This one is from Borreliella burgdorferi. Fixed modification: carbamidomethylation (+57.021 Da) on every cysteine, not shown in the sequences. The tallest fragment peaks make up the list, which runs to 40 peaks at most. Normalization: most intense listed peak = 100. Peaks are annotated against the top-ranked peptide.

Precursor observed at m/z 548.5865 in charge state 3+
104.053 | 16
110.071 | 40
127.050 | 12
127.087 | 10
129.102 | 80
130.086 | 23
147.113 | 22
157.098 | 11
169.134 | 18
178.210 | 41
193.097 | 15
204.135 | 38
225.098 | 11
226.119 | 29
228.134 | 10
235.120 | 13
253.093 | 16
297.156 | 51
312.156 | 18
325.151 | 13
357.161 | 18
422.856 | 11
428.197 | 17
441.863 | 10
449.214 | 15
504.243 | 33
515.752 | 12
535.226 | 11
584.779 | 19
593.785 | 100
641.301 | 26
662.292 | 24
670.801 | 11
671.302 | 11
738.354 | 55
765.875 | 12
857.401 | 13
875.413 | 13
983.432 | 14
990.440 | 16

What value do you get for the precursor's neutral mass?
Neutral mass: 1642.738 Da; formula: (m/z − 1.00728) × 3.

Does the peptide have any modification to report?
Yes. What should be reported: acetylation on the N-terminus.

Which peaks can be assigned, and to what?
imm(M) = 104.05, imm(H) = 110.07, y1-H2O = 129.10, y1-NH3 = 130.09, y1 = 147.11, y2 = 204.14, int DH-CO = 225.10, int HP = 235.12, int DH = 253.09, int PVD = 312.16, int PVDH = 449.21, y6 = 504.24, int PHGGGE = 535.23, y12-H2O++ = 584.78, y12++ = 593.79, y7 = 641.30, y8 = 738.35, y9-H2O = 857.40, y9 = 875.41, y10 = 990.44

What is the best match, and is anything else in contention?
[+42.0106]-VAMNPVDHPHGGGEGK
ID confidence: 90%